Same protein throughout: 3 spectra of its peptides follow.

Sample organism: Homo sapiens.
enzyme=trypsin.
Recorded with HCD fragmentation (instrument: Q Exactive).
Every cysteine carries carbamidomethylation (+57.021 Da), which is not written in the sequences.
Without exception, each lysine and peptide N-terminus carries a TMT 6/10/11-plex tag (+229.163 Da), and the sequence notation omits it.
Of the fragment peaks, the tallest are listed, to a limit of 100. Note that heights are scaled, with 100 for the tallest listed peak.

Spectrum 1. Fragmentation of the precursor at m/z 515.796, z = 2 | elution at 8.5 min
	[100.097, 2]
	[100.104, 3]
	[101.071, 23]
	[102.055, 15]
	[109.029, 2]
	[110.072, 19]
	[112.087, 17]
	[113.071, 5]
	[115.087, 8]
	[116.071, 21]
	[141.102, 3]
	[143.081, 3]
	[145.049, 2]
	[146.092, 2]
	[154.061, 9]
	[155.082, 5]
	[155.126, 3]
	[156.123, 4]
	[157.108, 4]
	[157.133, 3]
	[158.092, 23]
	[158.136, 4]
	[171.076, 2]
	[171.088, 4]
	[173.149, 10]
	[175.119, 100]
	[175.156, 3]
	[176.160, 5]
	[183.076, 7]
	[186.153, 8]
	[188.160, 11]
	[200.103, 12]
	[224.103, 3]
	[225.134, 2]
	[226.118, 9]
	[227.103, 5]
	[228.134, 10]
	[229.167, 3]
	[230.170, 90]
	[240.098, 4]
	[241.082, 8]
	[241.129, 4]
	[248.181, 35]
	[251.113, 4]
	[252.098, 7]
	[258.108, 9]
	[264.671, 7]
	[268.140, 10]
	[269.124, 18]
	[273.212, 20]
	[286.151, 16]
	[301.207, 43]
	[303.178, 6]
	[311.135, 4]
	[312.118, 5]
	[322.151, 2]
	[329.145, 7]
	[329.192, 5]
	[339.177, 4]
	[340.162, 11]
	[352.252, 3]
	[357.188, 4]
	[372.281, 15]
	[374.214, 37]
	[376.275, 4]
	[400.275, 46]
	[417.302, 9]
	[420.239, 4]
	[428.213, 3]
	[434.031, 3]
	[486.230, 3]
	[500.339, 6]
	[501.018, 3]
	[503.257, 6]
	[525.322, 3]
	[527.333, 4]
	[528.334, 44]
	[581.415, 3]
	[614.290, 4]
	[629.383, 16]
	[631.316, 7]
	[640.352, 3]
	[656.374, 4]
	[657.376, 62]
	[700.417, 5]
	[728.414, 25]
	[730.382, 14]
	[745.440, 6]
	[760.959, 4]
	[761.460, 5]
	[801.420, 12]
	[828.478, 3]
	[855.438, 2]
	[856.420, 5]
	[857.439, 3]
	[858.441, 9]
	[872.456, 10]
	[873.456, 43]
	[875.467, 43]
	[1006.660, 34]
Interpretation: AVQEAQR (confidence 99%)
What each peak is: y1 +R = 175.119 | y2 +Q = 303.178 | y3 +A = 374.214 | y4 +E = 503.257 | y5 +Q = 631.316 | y6 +V = 730.382 | b1 +A = 301.207 | b2 +V = 400.275 | b3 +Q = 528.334 | b4 +E = 657.376 | b5 +A = 728.414 | y1-H2O = 157.108 | y1-NH3 = 158.092 | y2-NH3 = 286.151 | y3-NH3 = 357.188 | y4-NH3 = 486.230 | y5-NH3 = 614.290 | b4-NH3 = 640.352 | a1 = 273.212 | a2 = 372.281 | a3 = 500.339 | a4 = 629.383 | a5 = 700.417 | internal QEA-H2O = 311.135 | internal QEA = 329.145 | internal VQEA = 428.213 | imm(Q) = 101.071 | imm(E) = 102.055 | imm(R-NH3) = 112.087 | whole tag = 230.170

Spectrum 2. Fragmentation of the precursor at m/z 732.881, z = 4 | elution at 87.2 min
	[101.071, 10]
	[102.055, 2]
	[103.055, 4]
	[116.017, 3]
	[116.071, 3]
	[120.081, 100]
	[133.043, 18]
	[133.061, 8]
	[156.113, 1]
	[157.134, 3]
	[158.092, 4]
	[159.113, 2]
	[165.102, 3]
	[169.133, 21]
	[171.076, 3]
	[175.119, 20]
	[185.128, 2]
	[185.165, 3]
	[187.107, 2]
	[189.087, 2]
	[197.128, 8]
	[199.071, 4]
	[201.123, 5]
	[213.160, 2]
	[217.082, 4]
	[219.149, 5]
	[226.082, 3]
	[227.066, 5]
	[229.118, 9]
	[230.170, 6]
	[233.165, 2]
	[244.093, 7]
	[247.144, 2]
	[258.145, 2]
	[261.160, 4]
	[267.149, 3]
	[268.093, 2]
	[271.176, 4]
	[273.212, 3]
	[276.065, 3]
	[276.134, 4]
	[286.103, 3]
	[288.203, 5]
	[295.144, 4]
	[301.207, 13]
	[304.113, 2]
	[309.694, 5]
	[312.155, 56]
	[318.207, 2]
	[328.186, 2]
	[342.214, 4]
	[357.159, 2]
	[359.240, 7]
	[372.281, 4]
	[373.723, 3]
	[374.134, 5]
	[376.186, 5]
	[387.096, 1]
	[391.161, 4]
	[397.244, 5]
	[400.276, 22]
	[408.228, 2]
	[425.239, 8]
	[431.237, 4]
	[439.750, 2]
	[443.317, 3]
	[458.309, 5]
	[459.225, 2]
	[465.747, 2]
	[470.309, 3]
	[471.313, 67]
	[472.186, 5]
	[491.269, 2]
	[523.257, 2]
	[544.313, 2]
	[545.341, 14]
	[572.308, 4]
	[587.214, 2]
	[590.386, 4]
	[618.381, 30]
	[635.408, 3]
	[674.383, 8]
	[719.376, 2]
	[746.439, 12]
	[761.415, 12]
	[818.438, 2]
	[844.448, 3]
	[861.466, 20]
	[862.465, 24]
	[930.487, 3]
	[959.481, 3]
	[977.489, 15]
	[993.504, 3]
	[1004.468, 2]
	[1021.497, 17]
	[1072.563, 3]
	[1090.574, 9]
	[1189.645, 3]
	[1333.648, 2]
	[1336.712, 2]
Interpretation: AVAFQDCPVDLFFVLDTSESVALR (confidence 99%)
What each peak is: y1 +R = 175.119 | y2 +L = 288.203 | y3 +A = 359.240 | y4 +V = 458.309 | y5 +S = 545.341 | y6 +E = 674.383 | y7 +S = 761.415 | y8 +T = 862.465 | y9 +D = 977.489 | y10 +L = 1090.574 | y11 +V = 1189.645 | y12 +F = 1336.712 | b1 +A = 301.207 | b2 +V = 400.276 | b3 +A = 471.313 | b4 +F = 618.381 | b5 +Q = 746.439 | b6 +D = 861.466 | b7 +C = 1021.497 | y1-NH3 = 158.092 | y2-NH3 = 271.176 | y3-NH3 = 342.214 | y9-H2O = 959.481 | y10-H2O = 1072.563 | b7-NH3 = 1004.468 | a1 = 273.212 | a2 = 372.281 | a3 = 443.317 | a4 = 590.386 | a7 = 993.504 | internal AL-CO = 157.134 | internal SV-CO = 159.113 | internal PV-CO = 169.133 | internal TS-H2O = 171.076 | internal AL = 185.128 | internal VL-CO = 185.165 | internal SV = 187.107 | internal TS = 189.087 | internal PV = 197.128 | internal DT-H2O = 199.071 | internal DL-CO = 201.123 | internal VL = 213.160 | internal DT = 217.082 | internal FV-CO = 219.149 | internal DL = 229.118 | internal LF-CO = 233.165 | internal QD = 244.093 | internal FV = 247.144 | internal SVA = 258.145 | internal LF = 261.160 | internal FF-CO = 267.149 | internal DC = 276.065 | internal FQ = 276.134 | internal DTS-H2O = 286.103 | internal FF = 295.144 | internal DTS = 304.113 | internal PVD = 312.155 | internal VDL = 328.186 | internal CPV = 357.159 | internal DLF = 376.186 | internal FQD = 391.161 | internal LFF = 408.228 | internal PVDL = 425.239 | internal DCPV = 472.186 | internal DLFF = 523.257 | internal PVDLF = 572.308 | internal PVDLFF = 719.376 | imm(Q) = 101.071 | imm(E) = 102.055 | imm(F) = 120.081 | imm(C(cam)) = 133.043 | whole tag = 230.170

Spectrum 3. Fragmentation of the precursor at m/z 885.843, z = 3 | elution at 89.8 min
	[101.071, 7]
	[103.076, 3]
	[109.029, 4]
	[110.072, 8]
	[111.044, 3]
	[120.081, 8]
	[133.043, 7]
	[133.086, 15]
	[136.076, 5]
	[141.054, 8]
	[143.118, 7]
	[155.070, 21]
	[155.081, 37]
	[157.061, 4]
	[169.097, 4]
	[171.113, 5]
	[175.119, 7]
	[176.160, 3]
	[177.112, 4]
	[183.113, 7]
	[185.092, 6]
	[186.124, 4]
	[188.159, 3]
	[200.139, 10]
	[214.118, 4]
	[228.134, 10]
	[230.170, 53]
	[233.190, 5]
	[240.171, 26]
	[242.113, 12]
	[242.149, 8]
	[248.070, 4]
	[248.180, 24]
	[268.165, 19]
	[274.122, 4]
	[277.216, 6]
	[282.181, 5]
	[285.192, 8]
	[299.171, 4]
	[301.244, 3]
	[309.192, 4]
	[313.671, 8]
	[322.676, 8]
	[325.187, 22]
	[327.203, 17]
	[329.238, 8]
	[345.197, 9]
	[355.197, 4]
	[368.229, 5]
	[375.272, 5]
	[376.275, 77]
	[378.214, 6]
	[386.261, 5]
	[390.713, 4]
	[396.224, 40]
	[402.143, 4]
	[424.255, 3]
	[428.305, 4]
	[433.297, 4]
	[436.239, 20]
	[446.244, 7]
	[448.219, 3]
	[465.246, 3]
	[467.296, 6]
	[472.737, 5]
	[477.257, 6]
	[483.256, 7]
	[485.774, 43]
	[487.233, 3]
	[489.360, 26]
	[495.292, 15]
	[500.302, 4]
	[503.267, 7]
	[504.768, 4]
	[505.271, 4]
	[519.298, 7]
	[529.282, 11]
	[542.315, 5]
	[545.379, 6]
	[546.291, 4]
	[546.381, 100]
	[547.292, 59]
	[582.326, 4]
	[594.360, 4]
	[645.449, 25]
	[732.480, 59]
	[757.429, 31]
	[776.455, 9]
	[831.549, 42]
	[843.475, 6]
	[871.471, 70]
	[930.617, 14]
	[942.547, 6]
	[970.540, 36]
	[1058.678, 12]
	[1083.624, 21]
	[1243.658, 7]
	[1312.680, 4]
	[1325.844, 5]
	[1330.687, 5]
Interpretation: DTTPLNVLCSPGIQVVSVGIK (confidence 99%)
What each peak is: y1 +K = 376.275 | y2 +I = 489.360 | y3 +G = 546.381 | y4 +V = 645.449 | y5 +S = 732.480 | y6 +V = 831.549 | y7 +V = 930.617 | y8 +Q = 1058.678 | y11 +PGI = 1325.844 | b1 +D = 345.197 | b2 +T = 446.244 | b3 +T = 547.292 | b5 +PL = 757.429 | b6 +N = 871.471 | b7 +V = 970.540 | b8 +L = 1083.624 | b9 +C = 1243.658 | b10 +S = 1330.687 | b3-H2O = 529.282 | b10-H2O = 1312.680 | a3 = 519.298 | a6 = 843.475 | a7 = 942.547 | internal GI-CO = 143.118 | internal PG = 155.081 | internal GI = 171.113 | internal SP = 185.092 | internal NV-CO = 186.124 | internal LN-CO = 200.139 | internal NV = 214.118 | internal LN = 228.134 | internal SPG = 242.113 | internal IQ = 242.149 | internal CS = 248.070 | internal PGI = 268.165 | internal LC = 274.122 | internal GIQ = 299.171 | internal PLN = 325.187 | internal LNV = 327.203 | internal SPGI = 355.197 | internal PGIQ = 396.224 | internal CSPG = 402.143 | internal PLNV = 424.255 | internal NVLC = 487.233 | internal PGIQV = 495.292 | internal PGIQVV = 594.360 | imm(Q) = 101.071 | imm(C(cam)) = 133.043 | whole tag = 230.170

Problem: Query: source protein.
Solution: Collagen alpha-1(VI) chain (COL6A1, P12109).

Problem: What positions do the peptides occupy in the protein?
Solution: AVAFQDCPVDLFFVLDTSESVALR (28-51), DTTPLNVLCSPGIQVVSVGIK (737-757), AVQEAQR (958-964).

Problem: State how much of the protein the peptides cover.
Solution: They cover 52 of 1028 residues (5%).